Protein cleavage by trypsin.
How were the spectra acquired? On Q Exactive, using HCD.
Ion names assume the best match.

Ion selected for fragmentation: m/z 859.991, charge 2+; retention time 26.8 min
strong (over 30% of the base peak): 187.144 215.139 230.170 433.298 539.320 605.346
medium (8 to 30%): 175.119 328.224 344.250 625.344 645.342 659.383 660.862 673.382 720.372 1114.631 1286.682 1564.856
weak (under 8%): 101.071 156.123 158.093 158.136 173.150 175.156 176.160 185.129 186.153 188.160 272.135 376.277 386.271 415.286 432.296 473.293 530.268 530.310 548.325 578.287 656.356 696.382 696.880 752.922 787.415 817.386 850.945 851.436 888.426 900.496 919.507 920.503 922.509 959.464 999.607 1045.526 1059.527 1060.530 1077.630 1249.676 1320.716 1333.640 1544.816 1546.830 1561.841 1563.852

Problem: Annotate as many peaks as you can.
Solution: 376.277 = y1 +K[TMT6plex], 433.298 = y2 +G, 548.325 = y3 +D, 605.346 = y4 +G, 720.372 = y5 +D, 1077.630 = y6 +K[TMT6plex], 539.320 = y6^2, 1249.676 = y8 +GD, 625.344 = y8^2, 1320.716 = y9 +A, 660.862 = y9^2, 696.382 = y10^2 +A, 752.922 = y11^2 +L, 215.139 = b2 +TL, 328.224 = b3 +L, 999.607 = b8, 1114.631 = b9 +D, 1286.682 = b11 +GD, 415.286 = y2-H2O, 530.310 = y3-H2O, 187.144 = a2, 185.129 = int. LA, 473.293 = int. DK[TMT6plex], 645.342 = int. GDK[TMT6plex]D, 230.170 = whole tag, 696.880 = y10^2 iso1

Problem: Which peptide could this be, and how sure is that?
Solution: TLLAAGDK[TMT6plex]DGDGK[TMT6plex] (confidence 99%)

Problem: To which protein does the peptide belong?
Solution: Parvalbumin alpha (Pvalb, P32848), residues 85 to 97.

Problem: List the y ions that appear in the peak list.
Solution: y1, y2, y3, y4, y5, y6, y8, y9, y10 and y11.

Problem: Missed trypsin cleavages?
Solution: Missed sites: 1, after K8.

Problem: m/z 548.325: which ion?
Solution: That's y3 at m/z 548.325, in other words the last 3 residues (DGK), charge 1+.